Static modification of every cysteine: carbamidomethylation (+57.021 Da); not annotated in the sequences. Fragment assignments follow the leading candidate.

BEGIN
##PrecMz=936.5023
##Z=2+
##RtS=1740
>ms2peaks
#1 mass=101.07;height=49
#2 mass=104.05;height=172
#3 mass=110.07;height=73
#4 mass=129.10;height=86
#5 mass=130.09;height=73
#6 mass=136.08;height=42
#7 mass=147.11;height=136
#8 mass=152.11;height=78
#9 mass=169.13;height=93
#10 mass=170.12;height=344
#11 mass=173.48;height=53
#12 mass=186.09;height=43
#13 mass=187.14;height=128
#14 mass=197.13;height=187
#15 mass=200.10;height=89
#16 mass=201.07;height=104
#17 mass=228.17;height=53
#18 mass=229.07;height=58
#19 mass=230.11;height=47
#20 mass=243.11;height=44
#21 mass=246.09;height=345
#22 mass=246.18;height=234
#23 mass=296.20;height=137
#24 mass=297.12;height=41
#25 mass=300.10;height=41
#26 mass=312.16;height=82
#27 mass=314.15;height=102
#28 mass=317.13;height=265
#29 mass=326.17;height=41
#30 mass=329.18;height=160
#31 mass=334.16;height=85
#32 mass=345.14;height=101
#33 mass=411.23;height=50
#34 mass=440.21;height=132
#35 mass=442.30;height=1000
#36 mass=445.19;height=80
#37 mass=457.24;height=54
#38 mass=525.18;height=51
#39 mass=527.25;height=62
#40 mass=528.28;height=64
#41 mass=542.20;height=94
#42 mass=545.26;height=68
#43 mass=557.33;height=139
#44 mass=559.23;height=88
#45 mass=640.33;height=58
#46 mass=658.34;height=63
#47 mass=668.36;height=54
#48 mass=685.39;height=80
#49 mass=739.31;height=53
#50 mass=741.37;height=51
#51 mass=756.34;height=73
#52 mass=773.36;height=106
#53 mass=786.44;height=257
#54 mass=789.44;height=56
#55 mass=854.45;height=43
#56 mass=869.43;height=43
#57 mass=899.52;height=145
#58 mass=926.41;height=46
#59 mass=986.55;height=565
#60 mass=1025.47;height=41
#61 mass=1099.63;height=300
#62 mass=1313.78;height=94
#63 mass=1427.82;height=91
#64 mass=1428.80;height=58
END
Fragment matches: 101.07 -> imm Q; 104.05 -> imm M; 129.10 -> y1-H2O; 130.09 -> y1-NH3; 147.11 -> y1; 169.13 -> internal PV-CO; 186.09 -> internal NA; 197.13 -> internal PV; 200.10 -> internal AQ; 228.17 -> y2-H2O; 229.07 -> b2-NH3; 230.11 -> internal TQ; 243.11 -> internal QN; 246.09 -> b2; 246.18 -> y2; 296.20 -> internal PVV; 300.10 -> b3-NH3; 312.16 -> internal DPV; 314.15 -> internal NAQ; 317.13 -> b3; 329.18 -> internal NK(hib); 345.14 -> internal TQD; 411.23 -> internal DPVV; 440.21 -> internal QDPV; 442.30 -> y4; 445.19 -> b4; 457.24 -> internal QNK(hib); 528.28 -> internal AQNK(hib); 542.20 -> b5-NH3; 557.33 -> y5; 559.23 -> b5; 658.34 -> b11^2; 668.36 -> y6-NH3; 685.39 -> y6; 756.34 -> b6-NH3; 773.36 -> b6; 786.44 -> y7; 854.45 -> b15-H2O^2; 869.43 -> b7-NH3; 899.52 -> y8; 986.55 -> y9; 1099.63 -> y10; 1313.78 -> y11; 1427.82 -> y12
Peptide call: MNAQNK(hib)LSLTQDPVVK [90%]
Formula: C80H138N22O27S
Precursor mass error: +4.2 ppm
Explained intensity: 80%
Bonds covered: 13 of 15
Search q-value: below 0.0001
Source protein: Heat shock 70 kDa protein 4L (Hspa4l, P48722)
Location: 752-767
Species: Mus musculus
Residues whose order the peaks leave open: M1-N2, P13-V14

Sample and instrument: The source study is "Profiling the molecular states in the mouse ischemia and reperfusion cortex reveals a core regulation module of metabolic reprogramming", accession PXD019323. The sample under study is from Mus musculus. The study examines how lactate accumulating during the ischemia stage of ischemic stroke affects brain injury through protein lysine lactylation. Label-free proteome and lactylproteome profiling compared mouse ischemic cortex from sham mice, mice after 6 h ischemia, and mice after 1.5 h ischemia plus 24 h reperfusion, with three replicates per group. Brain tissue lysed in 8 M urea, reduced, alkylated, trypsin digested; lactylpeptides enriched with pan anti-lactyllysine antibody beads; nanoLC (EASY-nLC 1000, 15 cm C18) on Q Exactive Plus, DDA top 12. Proteins were proteolysed with trypsin. These are HCD spectra acquired on Q Exactive Plus.